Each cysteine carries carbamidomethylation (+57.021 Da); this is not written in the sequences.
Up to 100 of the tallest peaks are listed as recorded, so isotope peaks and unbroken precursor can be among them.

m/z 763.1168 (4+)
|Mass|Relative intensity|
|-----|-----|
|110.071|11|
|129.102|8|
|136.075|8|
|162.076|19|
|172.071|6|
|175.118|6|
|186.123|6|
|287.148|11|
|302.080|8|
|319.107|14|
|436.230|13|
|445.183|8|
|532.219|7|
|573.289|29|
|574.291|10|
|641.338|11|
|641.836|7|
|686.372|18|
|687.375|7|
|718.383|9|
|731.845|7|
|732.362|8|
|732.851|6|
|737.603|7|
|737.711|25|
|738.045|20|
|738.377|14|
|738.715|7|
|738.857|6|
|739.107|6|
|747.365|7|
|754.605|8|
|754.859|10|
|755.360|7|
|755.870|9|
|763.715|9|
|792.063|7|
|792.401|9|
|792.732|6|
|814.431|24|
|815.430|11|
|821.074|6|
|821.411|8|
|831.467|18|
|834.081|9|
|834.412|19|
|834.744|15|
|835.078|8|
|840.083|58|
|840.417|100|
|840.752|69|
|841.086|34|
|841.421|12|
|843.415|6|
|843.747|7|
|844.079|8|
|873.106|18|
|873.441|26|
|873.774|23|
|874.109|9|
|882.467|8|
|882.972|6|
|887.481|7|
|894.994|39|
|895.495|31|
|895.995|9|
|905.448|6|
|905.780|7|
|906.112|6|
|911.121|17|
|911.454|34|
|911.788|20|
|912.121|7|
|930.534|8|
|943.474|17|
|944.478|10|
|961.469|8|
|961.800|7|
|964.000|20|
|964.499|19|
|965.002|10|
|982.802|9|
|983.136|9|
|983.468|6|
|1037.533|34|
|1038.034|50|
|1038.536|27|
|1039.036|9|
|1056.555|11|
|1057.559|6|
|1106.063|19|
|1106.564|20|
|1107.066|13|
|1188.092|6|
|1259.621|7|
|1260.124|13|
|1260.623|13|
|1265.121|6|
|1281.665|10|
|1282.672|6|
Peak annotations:
immonium H	110.07
immonium Y	136.08
b2	172.07
y1	175.12
y4^2	287.15
b3-NH3	302.08
b3	319.11
y3	436.23
internal GSYH	445.18
b5	532.22
y4	573.29
y4 iso1	574.29
y10^2	641.34
y10^2 iso1	641.84
y5	686.37
y5 iso1	687.38
y17^3	737.71
y17^3 iso1	738.05
y17^3 iso2	738.38
y17^3 iso3	738.72
y18^3	792.06
y18^3 iso1	792.40
y18^3 iso2	792.73
y6	814.43
y6 iso1	815.43
y19^3	821.07
y19^3 iso1	821.41
y20^3	840.08
y20^3 iso1	840.42
y20^3 iso2	840.75
y20^3 iso3	841.09
y21^3	873.11
y21^3 iso1	873.44
y21^3 iso2	873.77
y21^3 iso3	874.11
y14^2	882.47
y14^2 iso1	882.97
y22^3	911.12
y22^3 iso1	911.45
y22^3 iso2	911.79
y22^3 iso3	912.12
y7	943.47
y7 iso1	944.48
y15^2	964.00
y15^2 iso1	964.50
y15^2 iso2	965.00
y16^2	1037.53
y16^2 iso1	1038.03
y16^2 iso2	1038.54
y16^2 iso3	1039.04
y8	1056.56
y8 iso1	1057.56
y17^2	1106.06
y17^2 iso1	1106.56
y17^2 iso2	1107.07
y20^2	1259.62
y20^2 iso1	1260.12
y20^2 iso2	1260.62
y10	1281.67
y10 iso1	1282.67
Candidate: NGM[Oxidation]NVGSYHFYRPQTPQLEQLHNFR (near certain)
Modifications: oxidation on M3
Chemical formula: C135H197N41O39S
Theoretical neutral mass: 3048.4413 Da
Explained intensity: 73%
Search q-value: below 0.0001
Measured neutral mass: 3048.438 Da
Order taken from the database: N1-G2, R12-T15, P16-Q17, N23-F24

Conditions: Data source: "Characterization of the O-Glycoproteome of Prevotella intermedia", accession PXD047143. Species sampled: Prevotella intermedia ATCC 25611 = DSM 20706. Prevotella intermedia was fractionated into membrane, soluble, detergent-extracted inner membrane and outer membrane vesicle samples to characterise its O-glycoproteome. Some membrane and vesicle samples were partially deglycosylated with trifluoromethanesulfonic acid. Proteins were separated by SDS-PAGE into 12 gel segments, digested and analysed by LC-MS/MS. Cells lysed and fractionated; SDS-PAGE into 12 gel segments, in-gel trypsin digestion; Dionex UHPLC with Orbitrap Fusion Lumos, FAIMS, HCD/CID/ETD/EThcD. The digestion used trypsin. Data were collected on Orbitrap Fusion Lumos.